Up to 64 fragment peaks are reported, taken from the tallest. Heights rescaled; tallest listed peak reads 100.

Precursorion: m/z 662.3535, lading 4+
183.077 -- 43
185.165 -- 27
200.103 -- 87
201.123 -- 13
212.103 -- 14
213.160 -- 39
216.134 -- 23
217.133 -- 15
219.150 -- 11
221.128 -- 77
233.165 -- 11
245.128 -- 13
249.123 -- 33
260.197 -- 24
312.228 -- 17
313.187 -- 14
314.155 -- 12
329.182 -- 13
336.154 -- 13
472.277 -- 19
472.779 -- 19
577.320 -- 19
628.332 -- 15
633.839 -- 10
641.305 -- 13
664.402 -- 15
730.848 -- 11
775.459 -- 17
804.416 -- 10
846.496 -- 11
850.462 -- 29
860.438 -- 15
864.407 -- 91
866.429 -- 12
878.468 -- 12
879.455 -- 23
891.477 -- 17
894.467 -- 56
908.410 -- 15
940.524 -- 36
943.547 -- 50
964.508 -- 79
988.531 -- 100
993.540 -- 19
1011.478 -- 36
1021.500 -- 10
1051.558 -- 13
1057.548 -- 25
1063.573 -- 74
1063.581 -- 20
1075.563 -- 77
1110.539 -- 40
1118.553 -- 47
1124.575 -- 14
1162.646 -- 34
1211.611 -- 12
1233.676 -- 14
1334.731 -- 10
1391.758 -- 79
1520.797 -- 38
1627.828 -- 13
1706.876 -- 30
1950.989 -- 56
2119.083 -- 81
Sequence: AQISKPAPFWEGTAVVNGEFKELK [confident]
Molecular formula: C123H188N30O35; Share of listed intensity explained: 37%; Bond coverage: 15 of 23; From protein: thioredoxin-dependent peroxiredoxin (NEMVEDRAFT_v1g188090, A7SC77); Organism: Nematostella vectensis; Measured neutral mass: 2645.385 Da
Fragment assignments: y(2) at 260.197 | y(5) at 664.402 | y(7) at 850.462 | y(8) at 964.508 | y(9) at 1063.581 | y(10) at 1162.646 | y(11) at 1233.676 | y(12) at 1334.731 | y(13) at 1391.758 | y(14) at 1520.797 | y(15) at 1706.876 | y(17) at 1950.989 | y(19) at 2119.083 | b(2) at 200.103 | b(3) at 313.187 | b(9) at 940.524 | b(11)²⁺ at 628.332 | b(2)-NH3 at 183.077 | int QIS at 329.182

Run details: Sampled organism(s): Nematostella vectensis. The proteins were cleaved with trypsin. Note that the instrument was Q Exactive. Peaks come from MaxQuant's processed lists, in which most multiply charged fragments are given as 1+.